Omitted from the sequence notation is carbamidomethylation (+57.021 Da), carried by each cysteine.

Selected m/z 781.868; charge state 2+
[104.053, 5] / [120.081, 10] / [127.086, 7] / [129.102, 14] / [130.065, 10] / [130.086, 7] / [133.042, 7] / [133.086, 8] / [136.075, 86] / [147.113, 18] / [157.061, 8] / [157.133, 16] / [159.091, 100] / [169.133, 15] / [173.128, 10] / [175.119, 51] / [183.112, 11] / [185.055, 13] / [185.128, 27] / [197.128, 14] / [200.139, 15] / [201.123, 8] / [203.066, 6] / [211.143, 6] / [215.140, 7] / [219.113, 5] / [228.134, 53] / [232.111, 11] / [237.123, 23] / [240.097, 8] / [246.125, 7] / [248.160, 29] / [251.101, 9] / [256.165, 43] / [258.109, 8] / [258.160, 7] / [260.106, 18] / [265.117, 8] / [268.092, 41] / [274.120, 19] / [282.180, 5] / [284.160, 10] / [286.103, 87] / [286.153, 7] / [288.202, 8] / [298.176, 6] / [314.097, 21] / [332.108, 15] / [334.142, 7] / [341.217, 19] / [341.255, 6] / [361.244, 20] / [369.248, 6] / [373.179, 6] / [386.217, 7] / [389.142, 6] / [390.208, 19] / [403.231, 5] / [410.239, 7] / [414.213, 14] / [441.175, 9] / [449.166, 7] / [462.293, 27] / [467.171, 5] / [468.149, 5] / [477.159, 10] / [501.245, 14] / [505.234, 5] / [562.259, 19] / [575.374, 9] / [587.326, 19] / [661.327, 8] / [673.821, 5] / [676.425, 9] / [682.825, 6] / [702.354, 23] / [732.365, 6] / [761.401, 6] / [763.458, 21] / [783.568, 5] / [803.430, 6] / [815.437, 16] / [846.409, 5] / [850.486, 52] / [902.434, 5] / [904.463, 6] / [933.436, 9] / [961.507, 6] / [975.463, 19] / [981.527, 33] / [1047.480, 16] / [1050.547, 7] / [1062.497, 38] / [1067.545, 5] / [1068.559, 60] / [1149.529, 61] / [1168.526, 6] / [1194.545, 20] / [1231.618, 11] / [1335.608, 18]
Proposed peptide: GAVWSSCLDNNALR (90%)
Molecular formula: C65H103N21O22S | Calculated mass: 1561.7307 Da | Matched intensity: 28% | Bond coverage: 9 of 13 | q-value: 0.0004
Interpreted peaks: y1+ = 175.119 | y2+ = 288.202 | y5+ = 587.326 | y6+ = 702.354 | y7+ = 815.437 | y8+ = 975.463 | y9+ = 1062.497 | y10+ = 1149.529 | y11+ = 1335.608 | b3+ = 228.134 | b4+ = 414.213 | b5+ = 501.245 | a3+ = 200.139 | a4+ = 386.217 | C(cam) immonium = 133.042 | W immonium = 159.091

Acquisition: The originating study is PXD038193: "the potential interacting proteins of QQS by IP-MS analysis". The sample analysed here came from Arabidopsis thaliana. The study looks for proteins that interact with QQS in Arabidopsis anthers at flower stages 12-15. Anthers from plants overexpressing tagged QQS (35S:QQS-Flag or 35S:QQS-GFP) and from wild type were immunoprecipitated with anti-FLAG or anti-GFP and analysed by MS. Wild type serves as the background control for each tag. Sample conditions: material: anthers; time: flower stage 12-15; genotype: wild type; extract: anti-FLAG immunoprecipitation. Enzymatic digestion was performed using trypsin. Precursors were fragmented using HCD; instrument: LTQ.